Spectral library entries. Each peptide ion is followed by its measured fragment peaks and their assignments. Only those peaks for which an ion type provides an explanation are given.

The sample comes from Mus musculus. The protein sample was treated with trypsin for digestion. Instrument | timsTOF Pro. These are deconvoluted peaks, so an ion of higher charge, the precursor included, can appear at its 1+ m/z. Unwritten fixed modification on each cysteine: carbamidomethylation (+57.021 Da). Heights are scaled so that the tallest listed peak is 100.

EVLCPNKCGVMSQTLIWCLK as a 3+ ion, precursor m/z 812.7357
579.278 32 b10(2+)
606.303 81 y4
719.389 100 y5
802.872 39 b14(2+)
832.489 21 y6
862.439 20 y14(2+)
933.518 66 y7
1148.606 41 y9
1157.522 19 b10
1934.973 86 y16
2095.000 56 y17
2208.108 48 y18
ID confidence: 99%